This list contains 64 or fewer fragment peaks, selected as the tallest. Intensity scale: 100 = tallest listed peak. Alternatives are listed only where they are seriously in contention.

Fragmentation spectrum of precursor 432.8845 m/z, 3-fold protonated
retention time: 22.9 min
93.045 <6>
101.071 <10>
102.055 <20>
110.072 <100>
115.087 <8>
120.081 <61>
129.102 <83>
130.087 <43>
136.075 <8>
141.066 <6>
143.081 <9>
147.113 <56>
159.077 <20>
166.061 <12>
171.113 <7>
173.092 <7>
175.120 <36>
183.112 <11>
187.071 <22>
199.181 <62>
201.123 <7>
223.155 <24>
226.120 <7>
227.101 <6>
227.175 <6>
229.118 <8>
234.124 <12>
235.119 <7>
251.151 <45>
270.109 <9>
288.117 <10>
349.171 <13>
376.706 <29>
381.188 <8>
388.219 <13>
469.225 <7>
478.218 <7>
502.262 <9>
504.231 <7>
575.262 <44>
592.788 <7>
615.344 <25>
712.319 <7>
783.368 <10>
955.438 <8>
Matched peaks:
y1 +K	147.113
y3 +SD	349.171
y4 +E	478.218
y5 +P	575.262
y6 +H	712.319
y7 +A	783.368
y9 +AT	955.438
b2 +IL	227.175
y1-18	129.102
y1-17	130.087
y9-18^2	469.225
a2	199.181
DAT-18 internal	270.109
DAT internal	288.117
ATAH internal	381.188
imm(E)	102.055
imm(H)	110.072
Peptide matches:
#1 ILDATAHPESDK (0.99)
Modified residues: none
Chemical formula: C55H89N15O21
Calculated monoisotopic mass: 1295.6357 Da
Precursor mass error: -3.1 ppm
Intensity explained: 54%
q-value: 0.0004
Source protein: tRNA-binding domain-containing protein (PANT1444_LOCUS18764, A0A7S0I019)
Species: Phaeocystis antarctica
Order not fixed by the main ion series: A4-T5, S10-D11

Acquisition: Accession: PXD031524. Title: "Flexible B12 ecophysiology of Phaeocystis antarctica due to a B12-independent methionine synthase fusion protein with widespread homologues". The material is from Phaeocystis antarctica. Digested with trypsin. Spectrometer: Q Exactive.